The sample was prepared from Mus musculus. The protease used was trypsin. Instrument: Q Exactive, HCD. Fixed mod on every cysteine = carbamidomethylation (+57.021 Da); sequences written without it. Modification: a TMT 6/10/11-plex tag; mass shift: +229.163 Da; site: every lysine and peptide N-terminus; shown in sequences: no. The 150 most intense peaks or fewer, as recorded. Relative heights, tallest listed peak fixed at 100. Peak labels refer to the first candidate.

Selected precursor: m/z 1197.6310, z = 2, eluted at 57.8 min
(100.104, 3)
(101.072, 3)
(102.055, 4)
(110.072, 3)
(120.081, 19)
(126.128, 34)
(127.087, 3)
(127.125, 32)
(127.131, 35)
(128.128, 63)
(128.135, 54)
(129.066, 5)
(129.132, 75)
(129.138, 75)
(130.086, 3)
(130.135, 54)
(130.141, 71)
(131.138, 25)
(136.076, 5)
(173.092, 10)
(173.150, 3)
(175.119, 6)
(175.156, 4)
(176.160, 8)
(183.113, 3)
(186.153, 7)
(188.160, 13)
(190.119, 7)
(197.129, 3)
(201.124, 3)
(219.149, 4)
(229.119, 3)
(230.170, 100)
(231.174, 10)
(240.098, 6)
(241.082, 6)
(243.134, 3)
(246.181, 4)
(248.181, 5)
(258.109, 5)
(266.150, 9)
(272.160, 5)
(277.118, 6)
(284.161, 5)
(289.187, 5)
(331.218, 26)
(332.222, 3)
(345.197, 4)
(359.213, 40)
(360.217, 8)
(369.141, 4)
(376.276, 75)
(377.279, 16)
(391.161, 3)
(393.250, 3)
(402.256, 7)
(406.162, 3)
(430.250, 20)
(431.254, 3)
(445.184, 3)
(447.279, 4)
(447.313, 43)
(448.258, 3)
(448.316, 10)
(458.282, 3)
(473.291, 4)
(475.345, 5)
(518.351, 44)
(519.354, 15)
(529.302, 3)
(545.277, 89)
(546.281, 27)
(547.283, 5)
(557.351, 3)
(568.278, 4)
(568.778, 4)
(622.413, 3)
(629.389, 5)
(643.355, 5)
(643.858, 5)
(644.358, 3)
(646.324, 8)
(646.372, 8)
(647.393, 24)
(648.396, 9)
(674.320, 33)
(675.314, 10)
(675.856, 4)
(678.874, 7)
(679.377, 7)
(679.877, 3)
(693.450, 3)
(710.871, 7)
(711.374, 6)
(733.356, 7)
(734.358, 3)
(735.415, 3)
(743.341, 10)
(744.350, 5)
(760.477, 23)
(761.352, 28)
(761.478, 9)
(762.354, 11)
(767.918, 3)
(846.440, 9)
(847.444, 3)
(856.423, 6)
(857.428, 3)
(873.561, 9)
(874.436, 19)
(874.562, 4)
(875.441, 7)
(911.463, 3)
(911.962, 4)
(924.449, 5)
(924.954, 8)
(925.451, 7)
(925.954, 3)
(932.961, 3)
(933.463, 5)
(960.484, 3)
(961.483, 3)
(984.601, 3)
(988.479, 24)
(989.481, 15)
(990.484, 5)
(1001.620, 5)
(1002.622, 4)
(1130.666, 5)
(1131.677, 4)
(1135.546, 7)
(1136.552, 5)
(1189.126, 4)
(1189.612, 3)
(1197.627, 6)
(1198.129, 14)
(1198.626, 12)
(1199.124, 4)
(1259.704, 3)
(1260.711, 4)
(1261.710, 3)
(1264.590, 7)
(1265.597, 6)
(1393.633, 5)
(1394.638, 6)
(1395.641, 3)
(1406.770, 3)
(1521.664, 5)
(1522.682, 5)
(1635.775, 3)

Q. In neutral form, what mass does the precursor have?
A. 2393.247 Da, i.e. (m/z − 1.00728) × 2.

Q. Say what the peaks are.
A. y1 376.276 | y2 447.313 | y3 518.351 | y4 647.393 | y5 760.477 | y6 873.561 | y7 1001.620 | y8 1130.666 | y9 1259.704 | y10 1406.770 | b1 359.213 | b2 430.250 | b3 545.277 | b4 674.320 | b5 761.352 | b6 874.436 | b7 988.479 | b8 1135.546 | b9 1264.590 | b10 1393.633 | y7-NH3 984.601 | b5-H2O 743.341 | b6-H2O 856.423 | a1 331.218 | a2 402.256 | a4 646.324 | a5 733.356 | a6 846.440 | a7 960.484 | precursor^2 1197.627 | int. SL-H2O 183.113 | int. SL 201.124 | int. EQ-H2O 240.098 | int. LE 243.134 | int. EQ 258.109 | int. FE 277.118 | int. NFE 391.161 | int. FEE 406.162 | imm. Q 101.072 | imm. E 102.055 | imm. F 120.081 | intact tag 230.170 | reporter 126.128 | reporter 127.125 | reporter 127.131 | reporter 128.128 | reporter 128.135 | reporter 129.132 | reporter 129.138 | reporter 130.135 | reporter 130.141 | reporter 131.138 | intact tag iso1 231.174 | a1 iso1 332.222 | b1 iso1 360.217 | y1 iso1 377.279 | b2 iso1 431.254 | y2 iso1 448.316 | y3 iso1 519.354 | b3 iso1 546.281 | b3 iso2 547.283 | y4 iso1 648.396 | a5 iso1 734.358 | b5-H2O iso1 744.350 | y5 iso1 761.478 | b5 iso1 762.354 | a6 iso1 847.444 | b6-H2O iso1 857.428 | y6 iso1 874.562 | b6 iso1 875.441 | a7 iso1 961.483 | b7 iso1 989.481 | b7 iso2 990.484 | y7 iso1 1002.622 | y8 iso1 1131.677 | b8 iso1 1136.552 | precursor^2 iso1 1198.129 | precursor^2 iso2 1198.626 | precursor^2 iso3 1199.124 | y9 iso1 1260.711 | y9 iso2 1261.710 | b9 iso1 1265.597 | b10 iso1 1394.638 | b10 iso2 1395.641

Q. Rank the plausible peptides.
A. EADESLNFEEQILEAAK (prob. 99%)

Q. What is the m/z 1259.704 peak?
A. m/z 1259.704 is labelled y9, which refers to the last 9 residues (EEQILEAAK), charge 1+.

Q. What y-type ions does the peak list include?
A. y1, y2, y3, y4, y5, y6, y7, y8, y9 and y10.

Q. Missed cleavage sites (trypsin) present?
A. Zero.

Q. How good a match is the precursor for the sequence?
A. Theoretical m/z 1197.6257; mass error +4.5 ppm.